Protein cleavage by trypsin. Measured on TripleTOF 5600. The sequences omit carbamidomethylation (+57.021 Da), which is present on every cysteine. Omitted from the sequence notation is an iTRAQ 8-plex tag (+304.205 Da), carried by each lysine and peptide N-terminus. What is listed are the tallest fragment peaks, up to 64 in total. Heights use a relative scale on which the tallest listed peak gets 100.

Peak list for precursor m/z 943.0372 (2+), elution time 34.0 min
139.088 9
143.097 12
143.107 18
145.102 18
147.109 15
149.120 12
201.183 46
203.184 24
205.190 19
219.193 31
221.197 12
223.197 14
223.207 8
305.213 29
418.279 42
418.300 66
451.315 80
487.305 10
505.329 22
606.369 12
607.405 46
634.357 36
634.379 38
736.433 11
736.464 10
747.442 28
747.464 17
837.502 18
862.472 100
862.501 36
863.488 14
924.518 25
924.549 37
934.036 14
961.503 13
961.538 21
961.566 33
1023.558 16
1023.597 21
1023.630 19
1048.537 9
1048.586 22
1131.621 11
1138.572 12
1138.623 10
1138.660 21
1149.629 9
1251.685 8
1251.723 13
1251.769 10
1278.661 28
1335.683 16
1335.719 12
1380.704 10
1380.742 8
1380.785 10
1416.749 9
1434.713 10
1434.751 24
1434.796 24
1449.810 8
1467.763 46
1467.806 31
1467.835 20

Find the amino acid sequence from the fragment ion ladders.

Precursor at m/z 943.0372 and 2+, hence neutral mass 1884.060 Da.

y ions in order from the C-terminus, measured from water plus a proton (19.018):
y1 451.315: +432.297 = K(+304.21)
y? 607.405: +156.090 = tentatively R, or G + V, order unknown
y? 736.464: +129.059 = E
y? 837.502: +101.038 = T
y? 924.518: +87.016 = S
y? 1023.597: +99.079 = V
y? 1138.623: +115.026 = D
y? 1251.723: +113.100 = L/I
Step from the final y ion to the whole peptide (MH+): 633.34 = a gap that this step does not resolve

For the b series, read from the N-terminus and start from a proton (1.007):
b1 418.300: +417.293 = L/I with the terminal +304.21
b2 505.329: +87.029 = S
b3 634.379: +129.050 = E
b4 747.464: +113.085 = L/I
b5 862.472: +115.008 = D
b6 961.538: +99.066 = V
b7 1048.586: +87.048 = S
b8 1149.629: +101.043 = T
b9 1278.661: +129.032 = E
b10 1335.683: +57.022 = G
b11 1434.751: +99.068 = V
Difference between MH+ less water and the last b ion: 432.31 = K(+304.21)

Match = LSEIDVSTEGVK, mass (calc.) = 1884.067 Da. The mass differences alone cannot distinguish L from I.

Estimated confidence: confident, 99%
Explained peaks: 451.315 -> y1; 607.405 -> y3; 736.464 -> y4; 837.502 -> y5; 924.518 -> y6; 1023.597 -> y7; 1138.623 -> y8; 1251.723 -> y9; 1380.742 -> y10; 1467.763 -> y11; 418.300 -> b1; 505.329 -> b2; 634.379 -> b3; 747.464 -> b4; 862.472 -> b5; 961.538 -> b6; 1048.586 -> b7; 1149.629 -> b8; 1278.661 -> b9; 1335.683 -> b10; 1434.751 -> b11; 1131.621 -> b8-H2O; 1416.749 -> b11-H2O; 606.369 -> a3; 934.036 -> precursor-H2O²⁺; 305.213 -> intact tag